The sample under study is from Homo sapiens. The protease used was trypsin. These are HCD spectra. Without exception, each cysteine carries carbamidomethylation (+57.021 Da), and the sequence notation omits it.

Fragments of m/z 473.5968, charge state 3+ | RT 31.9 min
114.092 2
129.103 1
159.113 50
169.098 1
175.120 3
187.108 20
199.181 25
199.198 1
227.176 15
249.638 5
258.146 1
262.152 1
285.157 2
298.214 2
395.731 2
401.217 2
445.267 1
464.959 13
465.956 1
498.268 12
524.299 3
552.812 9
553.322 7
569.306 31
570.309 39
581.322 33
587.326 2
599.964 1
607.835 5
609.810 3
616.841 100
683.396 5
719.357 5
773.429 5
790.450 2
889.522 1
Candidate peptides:
1. SVAGGGTVSVSVRSR, 0.99
Modified residues: none; Calculated monoisotopic mass: 1417.7637 Da; Share of listed intensity explained: 68%; Cleavages seen: 8 of 14; Protein's organism: Homo sapiens; Measured neutral mass: 1417.769 Da; Order not fixed by the main ion series: S1-V2, G6-T7, S9-R13
Fragment ions: 175.120: y1 +R; 262.152: y2 +S; 790.450: y7; 395.731: y7(2+); 889.522: y8 +V; 445.267: y8(2+); 524.299: y10(2+) +GT; 552.812: y11(2+) +G; 581.322: y12(2+) +G; 616.841: y13(2+) +A; 187.108: b2 +SV; 258.146: b3 +A; 587.326: y5-NH3; 773.429: y7-NH3; 607.835: y13-H2O(2+); 169.098: b2-H2O; 570.309: b13-H2O(2+); 159.113: a2; 285.157: VAGG internal